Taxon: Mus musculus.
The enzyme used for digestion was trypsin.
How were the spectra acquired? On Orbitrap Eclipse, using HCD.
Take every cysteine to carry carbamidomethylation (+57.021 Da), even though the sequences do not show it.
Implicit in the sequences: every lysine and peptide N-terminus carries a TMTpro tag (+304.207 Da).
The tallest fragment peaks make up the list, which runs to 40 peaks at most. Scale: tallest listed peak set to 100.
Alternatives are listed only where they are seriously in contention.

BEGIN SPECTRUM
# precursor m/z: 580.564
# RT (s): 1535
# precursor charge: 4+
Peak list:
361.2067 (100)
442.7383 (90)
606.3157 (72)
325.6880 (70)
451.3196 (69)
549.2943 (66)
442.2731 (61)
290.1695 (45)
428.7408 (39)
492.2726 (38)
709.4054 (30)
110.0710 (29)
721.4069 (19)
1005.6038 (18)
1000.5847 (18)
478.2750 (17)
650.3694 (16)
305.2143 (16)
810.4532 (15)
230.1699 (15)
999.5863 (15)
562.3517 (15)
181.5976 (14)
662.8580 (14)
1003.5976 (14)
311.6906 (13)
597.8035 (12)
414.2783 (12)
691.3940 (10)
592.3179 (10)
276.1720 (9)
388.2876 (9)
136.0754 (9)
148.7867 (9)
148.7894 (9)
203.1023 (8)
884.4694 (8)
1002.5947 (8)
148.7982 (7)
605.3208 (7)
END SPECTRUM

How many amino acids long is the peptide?
The peptide is 15 residues long.

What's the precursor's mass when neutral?
Subtract 1.00728 from the m/z and multiply the result by 4: 2318.227 Da.

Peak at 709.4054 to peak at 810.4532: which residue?
The separation is 101.0478, consistent with threonine (T) at residue mass 101.0477.

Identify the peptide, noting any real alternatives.
HHAAYVNNLNATEEK
ID confidence: almost certain, 99%

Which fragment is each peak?
y1 451.3196; y3 709.4054; y4 810.4532; b1 442.2731; b2++ 290.1695; b3 650.3694; b3++ 325.6880; b4 721.4069; b4++ 361.2067; b5 884.4694; b5++ 442.7383; b6++ 492.2726; b7++ 549.2943; b8++ 606.3157; b9++ 662.8580; y2-H2O 562.3517; y3-H2O 691.3940; b8-NH3++ 597.8035; a1 414.2783; H immonium 110.0710; Y immonium 136.0754; tag ion 305.2143

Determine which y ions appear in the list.
y1, y3 and y4.